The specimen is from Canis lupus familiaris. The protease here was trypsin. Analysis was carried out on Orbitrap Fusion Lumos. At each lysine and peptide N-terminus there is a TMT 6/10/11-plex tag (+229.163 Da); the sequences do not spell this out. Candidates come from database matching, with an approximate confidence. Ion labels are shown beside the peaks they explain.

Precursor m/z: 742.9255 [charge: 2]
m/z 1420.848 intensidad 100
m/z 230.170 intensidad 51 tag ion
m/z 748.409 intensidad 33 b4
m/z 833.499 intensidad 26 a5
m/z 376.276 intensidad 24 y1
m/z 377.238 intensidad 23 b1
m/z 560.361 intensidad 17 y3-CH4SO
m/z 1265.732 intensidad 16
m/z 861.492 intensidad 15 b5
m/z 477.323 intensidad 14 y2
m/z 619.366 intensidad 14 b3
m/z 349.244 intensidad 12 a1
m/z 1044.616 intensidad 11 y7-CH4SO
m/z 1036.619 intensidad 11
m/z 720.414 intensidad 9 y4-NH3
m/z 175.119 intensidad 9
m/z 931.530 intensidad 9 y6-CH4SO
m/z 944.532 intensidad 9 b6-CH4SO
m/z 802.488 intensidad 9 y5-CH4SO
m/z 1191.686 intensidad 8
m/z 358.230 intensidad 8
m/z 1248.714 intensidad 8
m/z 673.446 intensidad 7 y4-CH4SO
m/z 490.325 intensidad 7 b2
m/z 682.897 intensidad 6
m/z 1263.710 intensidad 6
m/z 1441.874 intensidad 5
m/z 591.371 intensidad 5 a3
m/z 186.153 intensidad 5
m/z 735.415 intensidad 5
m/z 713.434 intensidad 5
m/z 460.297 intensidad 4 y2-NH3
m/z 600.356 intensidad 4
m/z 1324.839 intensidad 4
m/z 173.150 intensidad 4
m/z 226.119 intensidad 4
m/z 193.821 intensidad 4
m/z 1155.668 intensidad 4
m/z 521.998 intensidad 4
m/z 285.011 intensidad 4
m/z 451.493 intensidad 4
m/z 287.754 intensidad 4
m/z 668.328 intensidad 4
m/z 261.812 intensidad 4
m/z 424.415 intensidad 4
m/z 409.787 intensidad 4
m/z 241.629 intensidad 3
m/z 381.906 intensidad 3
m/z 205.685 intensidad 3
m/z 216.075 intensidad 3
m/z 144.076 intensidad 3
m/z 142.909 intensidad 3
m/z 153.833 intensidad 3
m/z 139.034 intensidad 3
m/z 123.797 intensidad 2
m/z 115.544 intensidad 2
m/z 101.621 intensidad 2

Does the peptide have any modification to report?
Yes, oxidation on M6.

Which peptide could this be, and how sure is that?
FLEEIM(+15.99)TK (near certain)